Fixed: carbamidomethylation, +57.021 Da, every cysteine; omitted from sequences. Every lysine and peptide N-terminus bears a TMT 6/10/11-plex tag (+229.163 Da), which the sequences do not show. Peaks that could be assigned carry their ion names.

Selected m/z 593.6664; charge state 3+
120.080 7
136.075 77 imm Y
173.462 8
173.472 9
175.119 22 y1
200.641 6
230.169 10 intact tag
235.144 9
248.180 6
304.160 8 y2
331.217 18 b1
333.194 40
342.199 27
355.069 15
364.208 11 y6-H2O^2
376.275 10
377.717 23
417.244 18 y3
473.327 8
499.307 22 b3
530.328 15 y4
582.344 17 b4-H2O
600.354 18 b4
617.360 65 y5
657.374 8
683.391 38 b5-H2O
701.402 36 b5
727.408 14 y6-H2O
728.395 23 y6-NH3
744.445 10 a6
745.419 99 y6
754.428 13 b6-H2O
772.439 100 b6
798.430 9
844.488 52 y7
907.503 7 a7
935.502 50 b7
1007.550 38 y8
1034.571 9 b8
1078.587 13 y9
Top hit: TPATTAYVQSILER
Match confidence: very strong, 99%
Alternatives: none
Formula: C76[13C]4H132N19[15N]O25
Theoretical neutral mass: 1777.9777 Da
Precursor error: -0.2 ppm
Explained intensity: 81%
Cleavages seen: 12 of 13
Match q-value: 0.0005
Protein match: Zn(2)-C6 fungal-type domain-containing protein (CTHT_0048430, G0SB04)
Organism: Chaetomium thermophilum
Order taken from the database: P2-A3

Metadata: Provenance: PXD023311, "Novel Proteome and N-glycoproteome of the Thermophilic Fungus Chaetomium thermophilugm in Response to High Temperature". Organism: Thermochaetoides thermophila. Experimental condition: strain: CGMCC 3.17990; material: mycelium; medium: CCM medium; time: 3 days growth; temperature: 30, 50 and 55 °C mixed in one TMT set; fraction: 16. The sample was digested using trypsin. Instrument: Q Exactive Plus; fragmentation: HCD.